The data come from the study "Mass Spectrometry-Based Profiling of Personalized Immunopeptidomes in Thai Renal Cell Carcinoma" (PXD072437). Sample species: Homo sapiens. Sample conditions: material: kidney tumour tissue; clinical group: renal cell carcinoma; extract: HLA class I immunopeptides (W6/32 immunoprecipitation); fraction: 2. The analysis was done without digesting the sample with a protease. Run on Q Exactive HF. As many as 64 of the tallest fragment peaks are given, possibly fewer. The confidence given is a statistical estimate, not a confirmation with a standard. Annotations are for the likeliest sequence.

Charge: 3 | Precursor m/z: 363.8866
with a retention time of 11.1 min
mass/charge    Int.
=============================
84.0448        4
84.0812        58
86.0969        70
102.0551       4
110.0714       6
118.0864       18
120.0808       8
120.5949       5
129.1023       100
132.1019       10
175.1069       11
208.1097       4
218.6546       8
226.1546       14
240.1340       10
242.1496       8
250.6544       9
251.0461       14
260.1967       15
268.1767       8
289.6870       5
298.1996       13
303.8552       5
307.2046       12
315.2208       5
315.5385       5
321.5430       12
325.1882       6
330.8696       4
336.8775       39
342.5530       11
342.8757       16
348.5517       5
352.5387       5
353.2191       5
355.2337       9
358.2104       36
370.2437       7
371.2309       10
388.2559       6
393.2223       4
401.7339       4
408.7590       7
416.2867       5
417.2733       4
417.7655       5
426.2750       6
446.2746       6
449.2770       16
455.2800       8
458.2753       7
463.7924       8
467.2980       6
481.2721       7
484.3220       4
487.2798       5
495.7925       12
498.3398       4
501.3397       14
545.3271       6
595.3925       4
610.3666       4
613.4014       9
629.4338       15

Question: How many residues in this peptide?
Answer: It contains 9 residues.

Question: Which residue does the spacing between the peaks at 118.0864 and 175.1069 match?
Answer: Subtraction gives 57.0205, which matches the residue mass of glycine (G) (57.0215).

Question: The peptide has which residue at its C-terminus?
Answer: V (valine).

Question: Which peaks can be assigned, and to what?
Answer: {"y_1 +V": 118.0864, "y_2 +G": 175.1069, "y_4 +KL": 416.2867, "b_4": 545.3271, "b_6²⁺ +EK": 401.7339, "b_7²⁺ +L": 458.2753, "b_2-NH3": 268.1767, "b_3-NH3²⁺": 208.1097, "b_5-CH4SO": 610.3666, "b_6-NH3²⁺": 393.2223, "prec-CH4SO³⁺": 342.5530, "prec-NH3³⁺": 358.2104, "int. LEK-H2O": 353.2191, "int. LEK": 371.2309, "Imm-E-H2O": 84.0448, "Imm-K-NH3": 84.0812, "Imm-L/I": 86.0969, "Imm-E": 102.0551}

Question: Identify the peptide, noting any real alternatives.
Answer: KRM[Oxidation]LEKLGV, probability 99%

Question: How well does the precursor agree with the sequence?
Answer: The m/z should be 363.8865 in theory, so the error is +0.3 ppm.